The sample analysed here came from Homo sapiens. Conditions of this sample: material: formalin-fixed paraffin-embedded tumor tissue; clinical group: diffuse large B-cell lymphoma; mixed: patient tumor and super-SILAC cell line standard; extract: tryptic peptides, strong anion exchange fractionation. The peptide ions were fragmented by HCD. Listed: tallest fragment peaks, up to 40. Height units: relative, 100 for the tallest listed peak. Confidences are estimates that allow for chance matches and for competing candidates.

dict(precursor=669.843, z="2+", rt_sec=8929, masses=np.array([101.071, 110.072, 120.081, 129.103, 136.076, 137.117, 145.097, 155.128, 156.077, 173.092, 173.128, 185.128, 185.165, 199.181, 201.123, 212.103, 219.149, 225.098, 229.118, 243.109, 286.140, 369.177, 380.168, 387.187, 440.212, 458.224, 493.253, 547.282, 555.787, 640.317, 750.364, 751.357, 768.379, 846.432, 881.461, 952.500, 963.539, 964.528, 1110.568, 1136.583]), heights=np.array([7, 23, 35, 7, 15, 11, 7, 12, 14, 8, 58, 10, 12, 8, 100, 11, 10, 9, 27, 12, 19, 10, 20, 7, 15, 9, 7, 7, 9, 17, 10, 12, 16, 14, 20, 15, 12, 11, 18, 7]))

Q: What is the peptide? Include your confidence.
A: DIGTAIQFLHSH 0.99

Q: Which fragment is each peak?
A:
immonium Q: 101.071
immonium H: 110.072
immonium F: 120.081
internal-TA-CO: 145.097
y1: 156.077
internal-TA: 173.092
internal-AI: 185.128
a2: 201.123
y2-H2O: 225.098
b2: 229.118
y2: 243.109
b3: 286.140
b4-H2O: 369.177
y3: 380.168
b4: 387.187
b5-H2O: 440.212
b5: 458.224
y4: 493.253
y10^2: 555.787
y5: 640.317
y6-H2O: 750.364
y6-NH3: 751.357
y6: 768.379
b8: 846.432
y7: 881.461
y8: 952.500
y10: 1110.568